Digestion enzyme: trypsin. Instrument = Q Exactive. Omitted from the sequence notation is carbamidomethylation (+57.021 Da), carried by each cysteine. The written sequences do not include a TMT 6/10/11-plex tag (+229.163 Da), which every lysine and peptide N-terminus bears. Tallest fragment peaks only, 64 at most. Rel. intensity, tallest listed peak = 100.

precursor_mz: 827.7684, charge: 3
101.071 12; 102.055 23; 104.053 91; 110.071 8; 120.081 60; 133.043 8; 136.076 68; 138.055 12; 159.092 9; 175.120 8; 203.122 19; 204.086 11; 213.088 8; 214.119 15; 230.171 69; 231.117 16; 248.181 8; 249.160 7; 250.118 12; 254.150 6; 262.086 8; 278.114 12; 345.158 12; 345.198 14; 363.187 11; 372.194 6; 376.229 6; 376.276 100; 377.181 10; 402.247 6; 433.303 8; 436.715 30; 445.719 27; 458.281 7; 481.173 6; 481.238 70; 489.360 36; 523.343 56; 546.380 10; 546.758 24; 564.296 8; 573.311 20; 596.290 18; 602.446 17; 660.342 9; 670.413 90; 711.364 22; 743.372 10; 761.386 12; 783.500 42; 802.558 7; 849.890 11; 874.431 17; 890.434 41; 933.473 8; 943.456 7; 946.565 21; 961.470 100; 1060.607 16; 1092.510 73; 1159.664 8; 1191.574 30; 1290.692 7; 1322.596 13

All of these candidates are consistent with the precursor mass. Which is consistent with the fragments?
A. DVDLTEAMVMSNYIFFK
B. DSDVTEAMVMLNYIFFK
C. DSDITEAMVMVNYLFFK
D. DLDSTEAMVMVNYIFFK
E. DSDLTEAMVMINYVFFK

The answer is D. The number of matched b and y ions is 7 for A, 7 for B, 16 for C, 18 for D and 13 for E.

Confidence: very strong
Peak labels:
376.28  y1
523.34  y2
670.41  y3
783.50  y4
946.57  y5
1060.61  y6
1159.66  y7
1290.69  y8
345.20  b1
458.28  b2
573.31  b3
660.34  b4
761.39  b5
890.43  b6
961.47  b7
1092.51  b8
1191.57  b9
1322.60  b10
743.37  b5-H2O
943.46  b7-H2O
933.47  a7
203.12  int. MV-CO
214.12  int. VN
231.12  int. MV
250.12  int. NY-CO
278.11  int. NY
345.16  int. MVN
377.18  int. VNY
102.06  imm(E)
104.05  imm(M)
120.08  imm(F)
136.08  imm(Y)
230.17  tag ion
Looks chimeric with: YGGGFYSTQDTINAIEGLTEYSLLIK [z=4] - y2 489.36, b4 564.30, y3 602.45, b5 711.36, y5 802.56, b6 874.43